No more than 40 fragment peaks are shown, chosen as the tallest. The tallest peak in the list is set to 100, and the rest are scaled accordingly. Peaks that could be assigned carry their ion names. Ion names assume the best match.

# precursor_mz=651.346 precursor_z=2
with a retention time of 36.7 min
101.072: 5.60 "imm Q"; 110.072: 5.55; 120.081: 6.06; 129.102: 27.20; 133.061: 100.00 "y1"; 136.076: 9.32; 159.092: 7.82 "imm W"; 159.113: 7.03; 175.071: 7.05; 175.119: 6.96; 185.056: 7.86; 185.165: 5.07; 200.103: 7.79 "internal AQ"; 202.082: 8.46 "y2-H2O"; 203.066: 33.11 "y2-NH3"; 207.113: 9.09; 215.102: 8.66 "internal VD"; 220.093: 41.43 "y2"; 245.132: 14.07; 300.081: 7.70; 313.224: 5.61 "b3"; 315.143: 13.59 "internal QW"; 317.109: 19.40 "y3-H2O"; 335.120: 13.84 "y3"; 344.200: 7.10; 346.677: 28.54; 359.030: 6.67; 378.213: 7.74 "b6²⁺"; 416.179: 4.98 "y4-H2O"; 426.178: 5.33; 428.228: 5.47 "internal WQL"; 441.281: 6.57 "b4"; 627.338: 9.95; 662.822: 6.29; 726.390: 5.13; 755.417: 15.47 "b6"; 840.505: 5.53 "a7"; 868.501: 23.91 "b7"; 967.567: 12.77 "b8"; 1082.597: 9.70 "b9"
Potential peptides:
* KIAQWQLVDSN [almost certain]
PTMs: none
Intensity explained: 66%
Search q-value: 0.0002
From protein: Soluble lytic murein transglycosylase SdpA (sdpA, A0A0H3C7P1)
Residues: 88-98
Precursor neutral mass: 1300.677 Da

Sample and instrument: This sample is of Caulobacter vibrioides origin. Protein cleavage by trypsin. Acquisition: HCD on Q Exactive Plus.